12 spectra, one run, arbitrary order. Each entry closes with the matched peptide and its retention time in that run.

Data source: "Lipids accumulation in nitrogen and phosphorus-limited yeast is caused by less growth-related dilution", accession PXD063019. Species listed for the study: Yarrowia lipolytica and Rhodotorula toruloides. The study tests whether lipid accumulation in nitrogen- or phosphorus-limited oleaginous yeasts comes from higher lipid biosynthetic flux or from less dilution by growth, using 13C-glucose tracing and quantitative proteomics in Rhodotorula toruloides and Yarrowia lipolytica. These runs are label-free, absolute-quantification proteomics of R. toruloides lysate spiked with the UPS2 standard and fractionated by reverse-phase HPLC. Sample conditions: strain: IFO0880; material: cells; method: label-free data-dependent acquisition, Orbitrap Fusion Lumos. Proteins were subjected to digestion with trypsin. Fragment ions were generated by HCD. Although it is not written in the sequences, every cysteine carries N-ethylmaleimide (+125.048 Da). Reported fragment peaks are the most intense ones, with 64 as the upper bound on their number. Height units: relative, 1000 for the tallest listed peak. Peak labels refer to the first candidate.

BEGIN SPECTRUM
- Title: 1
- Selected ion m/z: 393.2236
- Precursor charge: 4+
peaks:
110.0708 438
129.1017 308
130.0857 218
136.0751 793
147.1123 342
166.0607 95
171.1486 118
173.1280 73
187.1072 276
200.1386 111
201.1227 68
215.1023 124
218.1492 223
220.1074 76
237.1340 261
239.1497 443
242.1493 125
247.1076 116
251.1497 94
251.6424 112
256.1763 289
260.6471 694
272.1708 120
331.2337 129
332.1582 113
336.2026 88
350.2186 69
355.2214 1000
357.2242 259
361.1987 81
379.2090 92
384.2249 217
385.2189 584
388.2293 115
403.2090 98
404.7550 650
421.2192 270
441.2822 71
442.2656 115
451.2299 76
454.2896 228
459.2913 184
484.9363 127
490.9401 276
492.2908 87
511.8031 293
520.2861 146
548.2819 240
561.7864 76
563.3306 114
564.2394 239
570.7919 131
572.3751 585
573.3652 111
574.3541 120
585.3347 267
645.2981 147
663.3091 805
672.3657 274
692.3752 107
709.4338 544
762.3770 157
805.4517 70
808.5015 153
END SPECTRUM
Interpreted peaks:
y1 +K 147.11
y2 +A 218.15
y3 +L 331.23
y4 +Q 459.29
y5 +L 572.38
y6 +H 709.43
y6(2+) 355.22
y7 +V 808.50
y7(2+) 404.76
y8(2+) +V 454.29
y9(2+) +D 511.80
y12(3+) +REY 490.94
b2 +VR 256.18
b3 +E 385.22
b4 +Y 548.28
b5 +D 663.31
b5(2+) 332.16
b6 +V 762.38
y1-H2O 129.10
y1-NH3 130.09
y2-H2O 200.14
y2-NH3 201.12
y4-H2O 441.28
y4-NH3 442.27
b2-NH3 239.15
b5-H2O 645.30
a3 357.22
a4 520.29
internal-DV-CO 187.11
internal-DV 215.10
internal-VH 237.13
internal-LQ 242.15
internal-HL 251.15
internal-VVH 336.20
internal-VHL 350.22
internal-HLQ 379.21
internal-DVVH 451.23
internal-HLQL 492.29
internal-REYD 564.24
H immonium 110.07
Y immonium 136.08
Hits:
* VREYDVVHLQLAK, 99%
RT (min): 49.7

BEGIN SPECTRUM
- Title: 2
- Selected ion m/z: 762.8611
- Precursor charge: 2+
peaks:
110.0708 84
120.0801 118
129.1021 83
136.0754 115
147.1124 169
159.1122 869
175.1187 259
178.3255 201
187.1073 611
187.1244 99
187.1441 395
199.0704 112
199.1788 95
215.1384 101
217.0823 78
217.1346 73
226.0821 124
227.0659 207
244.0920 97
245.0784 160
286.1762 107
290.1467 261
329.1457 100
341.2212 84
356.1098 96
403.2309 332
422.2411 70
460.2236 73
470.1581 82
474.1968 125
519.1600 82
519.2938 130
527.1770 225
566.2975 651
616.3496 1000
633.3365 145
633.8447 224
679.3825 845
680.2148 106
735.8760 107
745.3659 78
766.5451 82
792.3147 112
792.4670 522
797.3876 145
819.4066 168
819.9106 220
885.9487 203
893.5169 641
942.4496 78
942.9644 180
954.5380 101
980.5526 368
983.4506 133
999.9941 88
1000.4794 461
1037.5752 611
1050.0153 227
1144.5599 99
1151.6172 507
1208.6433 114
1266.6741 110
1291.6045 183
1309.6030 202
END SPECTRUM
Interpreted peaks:
y1 +R 175.12
y2 +D 290.15
y3 +I 403.23
y4 +Y 566.30
y5 +L 679.38
y6 +I 792.47
y7 +T 893.52
y8 +S 980.55
y9 +G 1037.58
y9(2+) 519.29
y10 +N 1151.62
b2 +ED 245.08
b2-H2O 227.07
b3-H2O 356.11
b4-H2O 470.16
b5-H2O 527.18
a2 217.08
internal-TI-CO 187.14
internal-TI 215.14
Y immonium 136.08
Hits:
* EDENGSTILYIDR, 99%
RT (min): 57.1

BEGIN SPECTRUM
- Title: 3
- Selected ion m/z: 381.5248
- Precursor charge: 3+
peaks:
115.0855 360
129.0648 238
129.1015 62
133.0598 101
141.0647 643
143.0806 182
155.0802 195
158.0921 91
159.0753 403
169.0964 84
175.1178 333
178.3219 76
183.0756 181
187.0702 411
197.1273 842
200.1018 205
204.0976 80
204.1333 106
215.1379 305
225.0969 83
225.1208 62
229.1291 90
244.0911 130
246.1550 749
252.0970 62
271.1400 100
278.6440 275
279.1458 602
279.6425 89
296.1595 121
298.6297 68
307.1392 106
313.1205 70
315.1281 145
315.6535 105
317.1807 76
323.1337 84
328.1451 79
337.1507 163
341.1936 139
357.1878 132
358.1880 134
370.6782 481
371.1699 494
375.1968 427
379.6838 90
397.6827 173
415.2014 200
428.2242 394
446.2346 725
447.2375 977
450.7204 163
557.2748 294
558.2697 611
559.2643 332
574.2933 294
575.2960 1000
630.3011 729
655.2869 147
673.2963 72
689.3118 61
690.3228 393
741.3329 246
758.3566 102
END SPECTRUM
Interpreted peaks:
y2 +GK 204.13
y3 +H 341.19
y4 +S 428.22
y5 +M 559.26
y6 +A 630.30
y6(2+) 315.65
y7 +Q 758.36
y7(2+) 379.68
y8(2+) +A 415.20
y9(2+) +A 450.72
y1-H2O 129.10
y6-NH3(2+) 307.14
y7-NH3 741.33
y7-H2O(2+) 370.68
y7-NH3(2+) 371.17
b2-H2O 225.12
b3-H2O 296.16
a2 215.14
internal-AAQ 271.14
Hits:
* EIAAQAMSHGK, 99%
RT (min): 19.6

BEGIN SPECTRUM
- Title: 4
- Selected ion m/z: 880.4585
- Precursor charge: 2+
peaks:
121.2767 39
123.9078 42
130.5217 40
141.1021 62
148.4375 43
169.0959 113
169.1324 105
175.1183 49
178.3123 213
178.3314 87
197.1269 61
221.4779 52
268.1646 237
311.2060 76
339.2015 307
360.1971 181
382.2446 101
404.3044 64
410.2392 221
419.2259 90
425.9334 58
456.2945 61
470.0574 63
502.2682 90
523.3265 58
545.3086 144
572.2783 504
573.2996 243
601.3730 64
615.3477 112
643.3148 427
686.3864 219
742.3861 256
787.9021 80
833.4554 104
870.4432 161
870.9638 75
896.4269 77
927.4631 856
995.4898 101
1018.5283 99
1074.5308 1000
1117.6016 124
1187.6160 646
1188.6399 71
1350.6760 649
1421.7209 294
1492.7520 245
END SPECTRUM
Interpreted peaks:
y1 +R 175.12
y3 +NA 360.20
y5 +PD 572.28
y6 +A 643.31
y7 +V 742.39
y8 +Q 870.44
y9 +G 927.46
y10 +F 1074.53
y11 +L 1187.62
y12 +Y 1350.68
y13 +A 1421.72
y14 +A 1492.75
b2 +AP 169.10
b3 +V 268.16
b4 +A 339.20
b5 +A 410.24
b6 +Y 573.30
b7 +L 686.39
b8 +F 833.46
b10 +GQ 1018.53
b11 +V 1117.60
b12 +A 1188.64
y15-NH3(2+) 787.90
a2 141.10
a4 311.21
a5 382.24
a6 545.31
internal-PV-CO 169.13
internal-PV 197.13
internal-AAYL 419.23
internal-PVAAY 502.27
internal-PVAAYL 615.35
Hits:
* APVAAYLFGQVAPDNAR, 99%
RT (min): 74.4

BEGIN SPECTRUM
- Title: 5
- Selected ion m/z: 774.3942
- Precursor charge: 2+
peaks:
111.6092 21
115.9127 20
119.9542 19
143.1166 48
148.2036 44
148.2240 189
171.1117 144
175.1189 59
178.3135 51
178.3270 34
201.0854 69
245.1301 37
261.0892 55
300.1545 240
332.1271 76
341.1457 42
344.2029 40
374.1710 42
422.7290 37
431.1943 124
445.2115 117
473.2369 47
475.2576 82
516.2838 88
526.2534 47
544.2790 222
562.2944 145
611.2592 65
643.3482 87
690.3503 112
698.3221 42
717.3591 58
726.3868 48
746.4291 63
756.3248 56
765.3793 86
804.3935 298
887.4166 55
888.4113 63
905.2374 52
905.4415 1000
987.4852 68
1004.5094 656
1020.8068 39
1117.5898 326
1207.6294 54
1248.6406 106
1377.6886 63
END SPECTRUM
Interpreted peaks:
y1 +R 175.12
y4 +SNV 475.26
y5 +S 562.29
y6 +Q 690.35
y7 +N 804.39
y8 +T 905.44
y9 +V 1004.51
y10 +L 1117.59
y11 +M 1248.64
y12 +E 1377.69
b2 +VA 171.11
b3 +E 300.15
b4 +M 431.19
b5 +L 544.28
b6 +V 643.35
y8-NH3 888.41
y9-NH3 987.49
b7-H2O 726.39
a2 143.12
a5 516.28
prec-H2O(2+) 765.38
internal-AE 201.09
internal-ML 245.13
internal-EM 261.09
internal-AEM 332.13
internal-EML 374.17
internal-AEML 445.21
Hits:
* VAEMLVTNQSSNVR, 99%
RT (min): 41.9

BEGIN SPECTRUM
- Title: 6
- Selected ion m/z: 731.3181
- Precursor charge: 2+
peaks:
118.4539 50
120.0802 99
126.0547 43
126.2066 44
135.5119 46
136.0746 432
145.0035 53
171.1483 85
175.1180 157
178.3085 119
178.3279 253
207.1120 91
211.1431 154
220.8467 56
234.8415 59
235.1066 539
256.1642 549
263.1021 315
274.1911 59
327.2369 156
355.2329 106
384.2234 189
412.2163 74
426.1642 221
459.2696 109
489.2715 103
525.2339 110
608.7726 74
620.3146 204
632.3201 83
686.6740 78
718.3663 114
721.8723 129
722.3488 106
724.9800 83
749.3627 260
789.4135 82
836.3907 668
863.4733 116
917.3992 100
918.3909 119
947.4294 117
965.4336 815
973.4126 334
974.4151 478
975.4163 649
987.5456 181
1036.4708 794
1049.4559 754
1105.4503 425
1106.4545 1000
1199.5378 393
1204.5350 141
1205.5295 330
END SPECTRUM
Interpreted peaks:
y1 +R 175.12
y4 +NVT 489.27
y5 +M 620.31
y6 +E 749.36
y7 +S 836.39
y8 +E 965.43
y9 +A 1036.47
y10 +Y 1199.54
b2 +DF 263.10
b3 +Y 426.16
y8-H2O 947.43
a2 235.11
F immonium 120.08
Y immonium 136.07
Hits:
* DFYAESEMNVTR, 99%
Looks chimeric with: VGVVMGGCGDNAVR (2+), giving b3 256.16, b4 355.23, y4 459.27, y9 973.41
RT (min): 51.8

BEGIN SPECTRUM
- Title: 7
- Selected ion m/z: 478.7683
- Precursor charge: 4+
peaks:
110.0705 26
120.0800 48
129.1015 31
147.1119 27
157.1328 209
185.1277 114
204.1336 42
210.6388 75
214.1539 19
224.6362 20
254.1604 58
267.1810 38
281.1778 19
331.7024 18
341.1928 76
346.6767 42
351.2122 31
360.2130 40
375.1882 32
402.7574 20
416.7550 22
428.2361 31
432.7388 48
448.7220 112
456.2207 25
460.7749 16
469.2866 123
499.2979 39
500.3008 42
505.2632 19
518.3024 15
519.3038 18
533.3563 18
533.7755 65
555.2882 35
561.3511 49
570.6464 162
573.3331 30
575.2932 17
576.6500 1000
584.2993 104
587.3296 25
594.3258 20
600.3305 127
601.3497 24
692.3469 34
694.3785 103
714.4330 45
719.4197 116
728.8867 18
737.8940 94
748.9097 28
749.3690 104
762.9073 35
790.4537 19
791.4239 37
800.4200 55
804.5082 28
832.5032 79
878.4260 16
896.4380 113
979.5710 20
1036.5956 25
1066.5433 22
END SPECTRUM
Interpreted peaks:
y1 +K 147.11
y2 +G 204.13
y3 +H 341.19
y4 +D 456.22
y5 +V 555.29
y6 +H 692.35
y6(2+) 346.68
y7 +G 749.37
y7(2+) 375.19
y8 +F 896.44
y8(2+) 448.72
y9(2+) +I 505.26
y10 +G 1066.54
y10(2+) 533.78
y11(2+) +T 584.30
y14(2+) +PPI 737.89
y16(3+) +PR 576.65
y16(4+) 432.74
y17(3+) +A 600.33
b2 +LA 185.13
y1-H2O 129.10
y8-H2O 878.43
y11-H2O(2+) 575.29
y14-H2O(2+) 728.89
b4-H2O(2+) 210.64
b10-NH3(2+) 500.30
a2 157.13
internal-PR 254.16
internal-PRP 351.21
internal-PRPPI 561.35
H immonium 110.07
F immonium 120.08
Hits:
* LAPRPPITGIFGHVDHGK, 99%
RT (min): 52.4

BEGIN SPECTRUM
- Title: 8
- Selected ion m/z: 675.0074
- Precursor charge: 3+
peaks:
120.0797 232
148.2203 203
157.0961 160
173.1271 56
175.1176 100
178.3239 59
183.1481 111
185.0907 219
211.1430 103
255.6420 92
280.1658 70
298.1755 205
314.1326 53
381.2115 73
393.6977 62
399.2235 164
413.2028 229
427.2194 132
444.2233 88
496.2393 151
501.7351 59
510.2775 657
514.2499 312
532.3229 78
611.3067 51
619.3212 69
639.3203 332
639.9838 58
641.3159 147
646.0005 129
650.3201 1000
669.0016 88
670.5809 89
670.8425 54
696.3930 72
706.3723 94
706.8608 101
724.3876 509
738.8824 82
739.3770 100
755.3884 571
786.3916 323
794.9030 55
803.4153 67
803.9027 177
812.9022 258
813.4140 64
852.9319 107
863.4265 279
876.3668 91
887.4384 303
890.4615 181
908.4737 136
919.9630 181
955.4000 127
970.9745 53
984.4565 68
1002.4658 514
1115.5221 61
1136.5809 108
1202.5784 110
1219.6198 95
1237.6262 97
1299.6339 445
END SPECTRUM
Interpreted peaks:
y1 +R 175.12
y4 +PTH 510.28
y4(2+) 255.64
y5 +E 639.32
y6 +F 786.39
y6(2+) 393.70
y7 +T 887.44
y7(2+) 444.22
y8 +D 1002.47
y8(2+) 501.74
y10 +SI 1202.58
y11 +P 1299.63
y11(2+) 650.32
y12(2+) +L 706.86
y13(2+) +P 755.39
y14(2+) +D 812.90
y15(2+) +T 863.43
y16(2+) +L 919.96
y17(3+) +P 646.00
b2 +SP 185.09
b3 +L 298.18
b4 +T 399.22
b5 +D 514.25
b6 +P 611.31
b7 +L 724.39
b9 +PS 908.47
b11 +ID 1136.58
b12 +T 1237.63
y8-H2O 984.46
y11-H2O(2+) 641.32
y14-H2O(2+) 803.90
b3-H2O 280.17
b4-H2O 381.21
b5-H2O 496.24
b7-H2O 706.37
b9-H2O 890.46
b12-H2O 1219.62
a2 157.10
a7 696.39
prec-H2O(3+) 669.00
internal-PL-CO 183.15
internal-PL 211.14
internal-TDP 314.13
internal-PSID 413.20
internal-PLTD 427.22
F immonium 120.08
Hits:
* SPLTDPLPSIDTFEPTHR, 95%
* PSLTDPLPSIDTFEPTHR, 5%
RT (min): 74.9

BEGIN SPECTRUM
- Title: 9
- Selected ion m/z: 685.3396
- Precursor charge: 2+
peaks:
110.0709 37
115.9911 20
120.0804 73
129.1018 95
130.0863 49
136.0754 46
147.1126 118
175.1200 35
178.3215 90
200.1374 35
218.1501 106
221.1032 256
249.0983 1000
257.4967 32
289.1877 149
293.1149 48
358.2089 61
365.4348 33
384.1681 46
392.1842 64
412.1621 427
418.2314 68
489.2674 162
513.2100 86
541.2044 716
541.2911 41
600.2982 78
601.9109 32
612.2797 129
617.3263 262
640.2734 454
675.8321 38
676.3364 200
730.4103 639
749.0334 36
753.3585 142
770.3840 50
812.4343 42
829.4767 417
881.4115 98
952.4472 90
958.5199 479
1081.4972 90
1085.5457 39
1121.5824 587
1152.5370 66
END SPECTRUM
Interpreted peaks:
y1 +K 147.11
y2 +A 218.15
y3 +A 289.19
y4 +E 418.23
y5 +A 489.27
y6 +Q 617.33
y7 +L 730.41
y8 +V 829.48
y9 +E 958.52
y10 +Y 1121.58
b2 +[-17.0265]-QH 249.10
b3 +Y 412.16
b4 +E 541.20
b5 +V 640.27
b6 +L 753.36
b7 +Q 881.41
b8 +A 952.45
b9 +E 1081.50
b10 +A 1152.54
y1-H2O 129.10
y1-NH3 130.09
y2-H2O 200.14
y6-NH3 600.30
a2 221.10
a3 384.17
a4 513.21
a5 612.28
prec-H2O(2+) 676.34
internal-YE 293.11
internal-YEV 392.18
H immonium 110.07
Y immonium 136.08
Hits:
* [-17.0265]-QHYEVLQAEAAK, 99%
RT (min): 42.6

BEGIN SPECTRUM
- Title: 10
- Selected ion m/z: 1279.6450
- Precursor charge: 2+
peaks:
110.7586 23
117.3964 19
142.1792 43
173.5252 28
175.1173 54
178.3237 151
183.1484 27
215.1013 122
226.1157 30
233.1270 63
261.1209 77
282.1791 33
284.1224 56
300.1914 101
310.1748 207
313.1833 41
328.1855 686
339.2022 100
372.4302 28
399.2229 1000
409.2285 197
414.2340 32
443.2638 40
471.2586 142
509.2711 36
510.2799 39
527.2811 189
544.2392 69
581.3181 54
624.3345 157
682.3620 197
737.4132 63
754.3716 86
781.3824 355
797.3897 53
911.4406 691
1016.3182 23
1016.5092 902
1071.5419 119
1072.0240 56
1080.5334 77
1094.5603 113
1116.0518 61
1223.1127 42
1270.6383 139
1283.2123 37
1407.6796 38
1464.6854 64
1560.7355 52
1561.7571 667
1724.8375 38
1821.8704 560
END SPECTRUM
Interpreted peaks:
y1 +R 175.12
y3 +PH 409.23
y4 +T 510.28
y5 +A 581.32
y6 +T 682.36
y7 +D 797.39
y10 +PSL 1094.56
y13 +EPS 1407.68
y14 +G 1464.69
y15 +P 1561.76
y15(2+) 781.38
y16 +Y 1724.84
y17 +P 1821.87
y17(2+) 911.44
y19(2+) +PL 1016.51
y20(2+) +Q 1080.53
y21(2+) +A 1116.05
y23(2+) +TL 1223.11
b2 +[+42.0106]-AT 215.10
b3 +L 328.19
b4 +A 399.22
b5 +Q 527.28
b6 +P 624.33
b7 +L 737.41
y20-H2O(2+) 1071.54
y20-NH3(2+) 1072.02
b3-H2O 310.17
b5-H2O 509.27
a3 300.19
prec-H2O(2+) 1270.64
internal-PY-CO 233.13
internal-PY 261.12
internal-PGE 284.12
internal-QPL 339.20
internal-TLAQ 414.23
internal-PLPY 471.26
internal-PYPGE 544.24
Hits:
* [+42.0106]-ATLAQPLPYPGEPSPSLDTATPHR, 99%
RT (min): 73.4

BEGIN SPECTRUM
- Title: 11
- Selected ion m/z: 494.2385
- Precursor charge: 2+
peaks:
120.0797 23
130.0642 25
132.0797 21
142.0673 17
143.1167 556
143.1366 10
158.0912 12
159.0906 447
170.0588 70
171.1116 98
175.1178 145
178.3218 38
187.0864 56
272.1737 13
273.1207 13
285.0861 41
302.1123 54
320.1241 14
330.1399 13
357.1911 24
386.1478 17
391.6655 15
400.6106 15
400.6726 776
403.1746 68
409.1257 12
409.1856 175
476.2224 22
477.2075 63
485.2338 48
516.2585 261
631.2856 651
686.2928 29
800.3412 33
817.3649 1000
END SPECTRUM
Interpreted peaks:
y1 +R 175.12
y2 +C 403.17
y3 +L 516.26
y4 +D 631.29
y5 +W 817.36
y5(2+) 409.19
b2 +GL 171.11
b3 +W 357.19
y1-NH3 158.09
y2-NH3 386.15
y5-NH3 800.34
y5-NH3(2+) 400.67
a2 143.12
prec-H2O(2+) 485.23
internal-WD 302.11
W immonium 159.09
Hits:
* GLWDLCR, 99%
RT (min): 77.7

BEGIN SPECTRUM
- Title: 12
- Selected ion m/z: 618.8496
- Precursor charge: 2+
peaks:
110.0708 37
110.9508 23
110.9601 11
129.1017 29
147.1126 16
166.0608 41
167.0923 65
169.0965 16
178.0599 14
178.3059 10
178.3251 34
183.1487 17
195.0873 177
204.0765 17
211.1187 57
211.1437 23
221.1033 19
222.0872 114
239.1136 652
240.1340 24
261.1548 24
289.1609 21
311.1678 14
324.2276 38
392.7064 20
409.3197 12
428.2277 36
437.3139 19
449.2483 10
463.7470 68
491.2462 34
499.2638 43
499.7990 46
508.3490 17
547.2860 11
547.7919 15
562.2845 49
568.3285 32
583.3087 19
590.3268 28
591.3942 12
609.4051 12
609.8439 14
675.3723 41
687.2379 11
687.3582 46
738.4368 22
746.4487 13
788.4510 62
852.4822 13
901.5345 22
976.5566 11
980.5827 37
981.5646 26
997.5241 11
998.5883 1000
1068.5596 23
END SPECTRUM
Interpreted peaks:
y1 +K 147.11
y2 +N 261.15
y4 +TE 491.25
y5 +A 562.28
y6 +I 675.37
y7 +L 788.45
y8 +L 901.53
y9 +P 998.59
y9(2+) 499.80
y10(2+) +H 568.33
b2 +TH 239.11
b4 +PL 449.25
b7 +LIA 746.45
b9 +TE 976.56
y1-H2O 129.10
y9-H2O 980.58
y9-NH3 981.56
b2-H2O 221.10
a2 211.12
prec-H2O(2+) 609.84
internal-PL-CO 183.15
internal-PL 211.14
internal-PLL 324.23
internal-PLLI 437.31
internal-PLLIA 508.35
H immonium 110.07
Hits:
* THPLLIATENK, 99%
RT (min): 36.1